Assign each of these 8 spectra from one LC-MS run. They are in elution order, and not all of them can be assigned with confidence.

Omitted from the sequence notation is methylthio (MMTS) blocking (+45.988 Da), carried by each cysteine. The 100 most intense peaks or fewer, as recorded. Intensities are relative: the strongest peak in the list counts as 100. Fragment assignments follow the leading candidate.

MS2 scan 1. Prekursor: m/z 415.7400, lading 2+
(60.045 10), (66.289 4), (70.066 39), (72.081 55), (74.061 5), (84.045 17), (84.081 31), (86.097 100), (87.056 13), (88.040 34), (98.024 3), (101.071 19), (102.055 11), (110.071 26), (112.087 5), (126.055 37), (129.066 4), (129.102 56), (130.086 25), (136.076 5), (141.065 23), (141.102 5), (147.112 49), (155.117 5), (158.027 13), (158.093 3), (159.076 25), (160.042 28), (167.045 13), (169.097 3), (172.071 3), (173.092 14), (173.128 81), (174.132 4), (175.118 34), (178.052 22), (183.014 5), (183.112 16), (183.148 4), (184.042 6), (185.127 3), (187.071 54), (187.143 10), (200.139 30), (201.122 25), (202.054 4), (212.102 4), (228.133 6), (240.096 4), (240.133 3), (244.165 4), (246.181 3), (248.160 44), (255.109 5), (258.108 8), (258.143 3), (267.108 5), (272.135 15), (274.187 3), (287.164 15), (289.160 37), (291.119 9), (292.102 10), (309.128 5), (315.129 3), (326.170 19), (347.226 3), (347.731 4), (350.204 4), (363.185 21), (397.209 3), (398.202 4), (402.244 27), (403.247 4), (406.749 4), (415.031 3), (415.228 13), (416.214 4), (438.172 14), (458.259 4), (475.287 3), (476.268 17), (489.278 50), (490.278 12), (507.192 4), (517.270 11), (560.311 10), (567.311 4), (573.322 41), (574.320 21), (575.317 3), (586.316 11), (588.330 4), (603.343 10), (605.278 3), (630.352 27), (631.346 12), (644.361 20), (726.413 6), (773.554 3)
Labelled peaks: [(60.045, "a1"), (86.097, "imm L/I"), (87.056, "imm N"), (88.040, "imm D"), (112.087, "imm R-17"), (158.093, "y1-17"), (173.128, "a2"), (174.132, "a2 iso1"), (175.118, "y1"), (183.112, "b2-18"), (201.122, "b2"), (272.135, "y2-17"), (289.160, "y2"), (402.244, "y3"), (403.247, "y3 iso1"), (517.270, "y4"), (630.352, "y5"), (726.413, "y6-17")]
Candidates, best first:
1. SLIDINR	80%
Further peaks fit a co-eluting peptide: ADAPIDTK (2+, m/z 415.72): y1 147.112, b2 187.071, y2 248.160, b3 258.108, y3 363.185, y4 476.268, y5 573.322, y6 644.361

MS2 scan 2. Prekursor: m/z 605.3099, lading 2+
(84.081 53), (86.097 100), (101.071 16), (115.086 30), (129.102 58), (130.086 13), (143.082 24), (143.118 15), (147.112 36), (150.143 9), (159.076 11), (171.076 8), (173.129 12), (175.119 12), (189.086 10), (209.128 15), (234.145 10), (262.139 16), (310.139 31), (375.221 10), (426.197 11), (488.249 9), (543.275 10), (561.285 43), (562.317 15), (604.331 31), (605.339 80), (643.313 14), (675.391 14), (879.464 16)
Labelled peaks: [(84.081, "imm K-17"), (86.097, "imm L/I"), (101.071, "imm Q"), (115.086, "a2"), (129.102, "y1-18"), (130.086, "y1-17"), (143.082, "b2"), (147.112, "y1"), (159.076, "internal-AS"), (171.076, "internal-ST-18"), (189.086, "internal-ST"), (234.145, "y2"), (561.285, "y11-17(2+)"), (562.317, "y5"), (675.391, "y6"), (879.464, "y8")]
Candidates, best first:
1. AASTGM(ox)ISQISK	90%
Molecular formula: C49H88N14O19S
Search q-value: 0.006
Protein: Mitochondrial RNA-splicing protein MRS4 (MRS4, P23500)
Position in protein: 59-70

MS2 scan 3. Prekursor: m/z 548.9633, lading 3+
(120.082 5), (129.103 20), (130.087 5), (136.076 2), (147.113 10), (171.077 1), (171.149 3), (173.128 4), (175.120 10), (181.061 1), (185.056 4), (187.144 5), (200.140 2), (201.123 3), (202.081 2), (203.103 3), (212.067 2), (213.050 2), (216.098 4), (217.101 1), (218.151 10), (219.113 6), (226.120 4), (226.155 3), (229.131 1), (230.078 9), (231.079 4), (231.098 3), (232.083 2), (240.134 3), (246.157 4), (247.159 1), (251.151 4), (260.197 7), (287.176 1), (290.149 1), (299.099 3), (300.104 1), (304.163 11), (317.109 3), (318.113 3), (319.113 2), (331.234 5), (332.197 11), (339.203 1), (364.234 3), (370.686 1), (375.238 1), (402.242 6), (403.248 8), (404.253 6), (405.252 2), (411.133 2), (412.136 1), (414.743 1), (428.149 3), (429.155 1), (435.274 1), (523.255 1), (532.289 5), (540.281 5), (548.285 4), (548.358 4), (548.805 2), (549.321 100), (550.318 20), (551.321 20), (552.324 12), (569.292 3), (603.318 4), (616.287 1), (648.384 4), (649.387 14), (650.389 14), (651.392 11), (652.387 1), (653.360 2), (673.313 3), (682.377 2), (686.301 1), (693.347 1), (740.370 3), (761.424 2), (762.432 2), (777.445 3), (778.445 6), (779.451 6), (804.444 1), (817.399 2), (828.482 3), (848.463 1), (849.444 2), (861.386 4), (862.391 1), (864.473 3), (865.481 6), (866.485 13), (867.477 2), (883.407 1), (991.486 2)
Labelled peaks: [(129.103, "y1-18"), (130.087, "y1-17"), (147.113, "y1"), (203.103, "a2"), (231.098, "b2"), (260.197, "y2"), (414.743, "y7(2+)"), (686.301, "b6-18"), (693.347, "b12(2+)"), (817.399, "b7"), (828.482, "y7")]
Candidates, best first:
1. TEEKSELPKVEDLK	50%

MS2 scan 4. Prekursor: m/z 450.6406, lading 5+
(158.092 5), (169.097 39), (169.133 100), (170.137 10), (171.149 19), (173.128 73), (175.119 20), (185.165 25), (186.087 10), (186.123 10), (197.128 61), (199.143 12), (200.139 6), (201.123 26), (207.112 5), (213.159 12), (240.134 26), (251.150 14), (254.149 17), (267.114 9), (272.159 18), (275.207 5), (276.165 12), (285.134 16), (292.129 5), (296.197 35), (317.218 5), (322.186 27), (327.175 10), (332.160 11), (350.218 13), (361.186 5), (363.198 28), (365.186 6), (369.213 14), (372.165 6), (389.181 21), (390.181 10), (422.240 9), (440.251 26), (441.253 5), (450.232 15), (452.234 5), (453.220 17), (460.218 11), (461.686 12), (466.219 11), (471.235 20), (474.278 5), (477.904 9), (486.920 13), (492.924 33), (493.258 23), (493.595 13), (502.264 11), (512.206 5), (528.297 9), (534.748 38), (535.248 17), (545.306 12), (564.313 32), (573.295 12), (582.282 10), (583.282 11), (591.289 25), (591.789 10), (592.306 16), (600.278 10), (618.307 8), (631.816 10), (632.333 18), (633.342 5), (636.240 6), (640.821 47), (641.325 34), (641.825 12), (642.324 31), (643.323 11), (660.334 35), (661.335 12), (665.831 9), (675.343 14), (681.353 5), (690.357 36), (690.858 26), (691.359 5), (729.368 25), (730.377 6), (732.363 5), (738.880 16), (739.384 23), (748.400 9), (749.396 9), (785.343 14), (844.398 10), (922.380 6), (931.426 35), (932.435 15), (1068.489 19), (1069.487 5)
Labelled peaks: nothing assigned
Candidates, best first: unknown

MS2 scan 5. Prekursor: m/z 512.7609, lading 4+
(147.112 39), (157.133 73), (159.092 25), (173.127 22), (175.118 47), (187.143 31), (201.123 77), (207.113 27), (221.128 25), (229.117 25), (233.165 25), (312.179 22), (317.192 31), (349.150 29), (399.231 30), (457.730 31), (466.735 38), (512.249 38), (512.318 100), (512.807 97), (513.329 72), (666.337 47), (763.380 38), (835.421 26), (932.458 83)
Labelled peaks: nothing assigned
Candidates, best first: no peptide assigned

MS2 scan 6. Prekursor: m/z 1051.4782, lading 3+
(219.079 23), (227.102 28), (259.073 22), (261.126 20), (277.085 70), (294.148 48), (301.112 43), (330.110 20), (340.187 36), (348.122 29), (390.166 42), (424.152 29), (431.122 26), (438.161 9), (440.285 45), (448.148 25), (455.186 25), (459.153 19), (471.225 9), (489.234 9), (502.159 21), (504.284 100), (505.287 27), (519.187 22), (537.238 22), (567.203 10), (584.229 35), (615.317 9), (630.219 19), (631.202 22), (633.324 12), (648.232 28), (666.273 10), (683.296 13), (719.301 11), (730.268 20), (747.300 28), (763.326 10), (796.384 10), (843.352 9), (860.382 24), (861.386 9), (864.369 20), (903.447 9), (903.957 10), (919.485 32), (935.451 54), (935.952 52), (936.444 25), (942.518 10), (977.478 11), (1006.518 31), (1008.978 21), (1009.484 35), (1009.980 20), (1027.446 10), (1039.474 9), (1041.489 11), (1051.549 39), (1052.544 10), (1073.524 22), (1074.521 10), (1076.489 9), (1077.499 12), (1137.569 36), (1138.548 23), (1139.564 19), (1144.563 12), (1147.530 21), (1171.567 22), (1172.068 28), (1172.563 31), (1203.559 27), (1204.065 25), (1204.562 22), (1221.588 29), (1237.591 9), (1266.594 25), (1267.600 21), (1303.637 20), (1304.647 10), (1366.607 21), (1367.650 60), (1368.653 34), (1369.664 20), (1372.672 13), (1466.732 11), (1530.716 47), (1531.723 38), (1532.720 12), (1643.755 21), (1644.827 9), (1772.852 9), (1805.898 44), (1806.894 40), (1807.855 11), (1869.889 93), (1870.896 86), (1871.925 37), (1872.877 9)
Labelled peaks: nothing assigned
Candidates, best first: no peptide assigned

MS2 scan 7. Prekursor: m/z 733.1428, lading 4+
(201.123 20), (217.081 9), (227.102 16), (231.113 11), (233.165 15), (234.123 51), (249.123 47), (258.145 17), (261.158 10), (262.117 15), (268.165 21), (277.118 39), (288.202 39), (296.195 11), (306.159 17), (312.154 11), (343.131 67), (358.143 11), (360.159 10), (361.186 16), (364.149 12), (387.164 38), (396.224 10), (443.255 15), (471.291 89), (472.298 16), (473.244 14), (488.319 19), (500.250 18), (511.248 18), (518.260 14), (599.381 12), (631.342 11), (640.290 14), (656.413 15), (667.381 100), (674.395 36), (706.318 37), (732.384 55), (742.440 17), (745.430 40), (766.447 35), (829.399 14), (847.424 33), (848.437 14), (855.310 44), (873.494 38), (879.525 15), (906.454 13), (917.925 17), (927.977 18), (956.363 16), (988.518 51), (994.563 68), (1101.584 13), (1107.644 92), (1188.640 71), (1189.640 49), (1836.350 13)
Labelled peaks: nothing assigned
Candidates, best first: not identified

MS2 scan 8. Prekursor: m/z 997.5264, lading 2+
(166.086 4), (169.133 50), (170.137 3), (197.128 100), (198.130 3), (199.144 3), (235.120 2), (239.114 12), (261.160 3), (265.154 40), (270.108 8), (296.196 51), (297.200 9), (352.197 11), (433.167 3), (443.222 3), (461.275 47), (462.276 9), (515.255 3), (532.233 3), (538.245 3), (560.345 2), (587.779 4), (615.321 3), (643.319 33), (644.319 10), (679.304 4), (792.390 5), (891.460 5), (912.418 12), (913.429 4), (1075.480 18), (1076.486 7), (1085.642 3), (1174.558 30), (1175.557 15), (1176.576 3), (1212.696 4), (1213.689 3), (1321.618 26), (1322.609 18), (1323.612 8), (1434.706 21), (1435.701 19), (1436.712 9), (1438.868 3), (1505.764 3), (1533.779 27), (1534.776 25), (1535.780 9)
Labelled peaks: nothing assigned
Candidates, best first: unassigned

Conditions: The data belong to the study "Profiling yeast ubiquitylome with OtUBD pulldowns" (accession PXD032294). Sample source (organism): Saccharomyces cerevisiae. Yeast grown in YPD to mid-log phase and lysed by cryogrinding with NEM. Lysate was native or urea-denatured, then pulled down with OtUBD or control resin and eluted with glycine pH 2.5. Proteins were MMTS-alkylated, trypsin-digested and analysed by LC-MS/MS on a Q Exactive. The sample: material: whole cell lysate, affinity pulldown eluate; medium: YPD; time: mid-exponential phase. Digestion was done with trypsin. The measurements were made on Q Exactive.